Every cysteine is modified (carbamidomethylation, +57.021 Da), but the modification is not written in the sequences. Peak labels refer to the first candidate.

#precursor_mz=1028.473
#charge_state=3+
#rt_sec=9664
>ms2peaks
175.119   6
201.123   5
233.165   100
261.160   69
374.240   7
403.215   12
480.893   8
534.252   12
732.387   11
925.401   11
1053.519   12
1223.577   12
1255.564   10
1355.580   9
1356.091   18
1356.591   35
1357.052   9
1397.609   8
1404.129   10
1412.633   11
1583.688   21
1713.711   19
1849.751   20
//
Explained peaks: {"y1": 175.119, "y3": 403.215, "y4": 534.252, "y6": 732.387, "y9": 1053.519, "y12": 1397.609, "y14": 1583.688, "y16": 1849.751, "y16++": 925.401, "y25++": 1355.580, "b2": 261.160, "b3": 374.240, "a2": 233.165, "int LS": 201.123, "y25++ iso1": 1356.091, "y25++ iso2": 1356.591}
Ranking:
1. FILSDSNSSALVHEADNDDSAYVVMPMR: probable
Modified residues: none
Chemical formula: C131H203N35O47S2
Share of listed intensity explained: 82%
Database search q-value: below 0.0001
Taxon: Pseudomonas aeruginosa
Order taken from the database: F1-I2, S4-V12, H13-E14, A15-D16, N17-D19, S20-Y22, P26-M27

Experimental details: This one is from Pseudomonas aeruginosa PAO1. The sample: material: cells; medium: M9 minimal medium; time: 16 h (mid-log phase). Digestion protease: trypsin. For these measurements the instrument was Q Exactive.